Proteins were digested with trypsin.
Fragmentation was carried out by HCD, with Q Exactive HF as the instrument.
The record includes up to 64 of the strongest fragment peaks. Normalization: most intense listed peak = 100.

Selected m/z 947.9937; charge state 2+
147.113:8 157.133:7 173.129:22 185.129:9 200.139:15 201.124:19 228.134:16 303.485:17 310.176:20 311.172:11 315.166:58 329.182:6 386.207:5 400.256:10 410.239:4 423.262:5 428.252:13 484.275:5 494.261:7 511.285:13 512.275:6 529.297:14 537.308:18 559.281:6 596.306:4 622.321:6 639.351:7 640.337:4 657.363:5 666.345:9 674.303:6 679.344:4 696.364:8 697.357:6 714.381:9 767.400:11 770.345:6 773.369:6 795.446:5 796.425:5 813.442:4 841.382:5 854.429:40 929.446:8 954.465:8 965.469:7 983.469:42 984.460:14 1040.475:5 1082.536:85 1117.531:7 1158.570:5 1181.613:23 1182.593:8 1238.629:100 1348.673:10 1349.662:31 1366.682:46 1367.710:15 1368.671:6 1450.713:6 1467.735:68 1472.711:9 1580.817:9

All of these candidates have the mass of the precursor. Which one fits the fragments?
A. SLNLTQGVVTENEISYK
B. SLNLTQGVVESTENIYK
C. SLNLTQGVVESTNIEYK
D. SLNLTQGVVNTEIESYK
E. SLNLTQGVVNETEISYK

Answer B: SLNLTQGVVESTENIYK.

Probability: 0.99
What each peak is:
147.113: y1
173.129: a2
200.139: LN-CO internal
201.124: b2
228.134: LN internal
310.176: y2
311.172: NLT-H2O internal
315.166: b3
329.182: NLT internal
386.207: TQGV internal
400.256: a4
410.239: b4-H2O
423.262: y3
428.252: b4
511.285: b5-H2O
512.275: b5-NH3
529.297: b5
537.308: y4
639.351: b6-H2O
640.337: b6-NH3
657.363: b6
666.345: y5
696.364: b7-H2O
697.357: b7-NH3
714.381: b7
767.400: y6
795.446: b8-H2O
796.425: b8-NH3
813.442: b8
854.429: y7
965.469: y8-H2O
983.469: y8
1082.536: y9
1181.613: y10
1238.629: y11
1348.673: y12-H2O
1349.662: y12-NH3
1366.682: y12
1450.713: y13-NH3
1467.735: y13
1472.711: b14
1580.817: y14